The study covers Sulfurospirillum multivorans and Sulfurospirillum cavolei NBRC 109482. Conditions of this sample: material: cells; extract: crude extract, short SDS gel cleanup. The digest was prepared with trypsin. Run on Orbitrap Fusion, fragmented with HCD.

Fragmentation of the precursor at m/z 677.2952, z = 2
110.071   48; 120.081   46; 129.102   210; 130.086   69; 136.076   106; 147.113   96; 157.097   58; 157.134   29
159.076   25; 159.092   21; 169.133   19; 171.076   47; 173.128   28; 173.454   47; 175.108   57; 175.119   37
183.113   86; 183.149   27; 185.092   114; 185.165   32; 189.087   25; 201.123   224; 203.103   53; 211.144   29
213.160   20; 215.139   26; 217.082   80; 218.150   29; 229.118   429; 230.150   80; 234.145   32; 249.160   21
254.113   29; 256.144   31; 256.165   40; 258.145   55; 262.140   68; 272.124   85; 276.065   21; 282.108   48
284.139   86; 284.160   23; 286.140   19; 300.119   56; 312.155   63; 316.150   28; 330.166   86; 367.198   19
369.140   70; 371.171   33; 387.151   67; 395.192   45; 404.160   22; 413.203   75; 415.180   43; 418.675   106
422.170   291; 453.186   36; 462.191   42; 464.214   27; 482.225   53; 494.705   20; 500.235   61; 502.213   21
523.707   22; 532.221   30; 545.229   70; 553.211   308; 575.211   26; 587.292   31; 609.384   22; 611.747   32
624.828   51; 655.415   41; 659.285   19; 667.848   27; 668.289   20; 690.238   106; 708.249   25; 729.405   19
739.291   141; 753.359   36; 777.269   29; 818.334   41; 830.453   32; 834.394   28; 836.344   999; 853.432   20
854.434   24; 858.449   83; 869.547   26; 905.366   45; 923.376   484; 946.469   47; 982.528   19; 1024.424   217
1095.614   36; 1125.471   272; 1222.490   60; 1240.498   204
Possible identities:
1) IDTTSPWMC(+57.02)DK, probability 99%
Modifications: carbamidomethylation on C9 | Precursor mass error: +1.3 ppm | Cleavages seen: 10 of 10 | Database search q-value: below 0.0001 | Protein: DUF7479 domain-containing protein (SMUL_2099, A0AA86AN49)
Ions assigned:
  147.11 y1
  262.14 y2
  422.17 y3
  553.21 y4
  739.29 y5
  836.34 y6
  418.68 y6^2
  923.38 y7
  462.19 y7^2
  1024.42 y8
  1125.47 y9
  1240.50 y10
  229.12 b2
  330.17 b3
  129.10 y1-H2O
  130.09 y1-NH3
  404.16 y3-H2O
  818.33 y6-H2O
  905.37 y7-H2O
  453.19 y7-H2O^2
  1222.49 y10-H2O
  611.75 y10-H2O^2
  312.16 b3-H2O
  413.20 b4-H2O
  500.24 b5-H2O
  201.12 a2
  668.29 precursor-H2O^2
  157.10 SP-CO internal
  171.08 TS-H2O internal
  175.11 TT-CO internal
  185.09 SP internal
  189.09 TS internal
  203.10 TT internal
  217.08 DT internal
  256.14 PW-CO internal
  276.07 C(+57.02)D internal
  284.14 PW internal
  286.14 TSP internal
  371.17 SPW internal
  415.18 PWM internal
  502.21 SPWM internal
  575.21 PWMC(+57.02) internal
  690.24 PWMC(+57.02)D internal
  159.09 imm(W)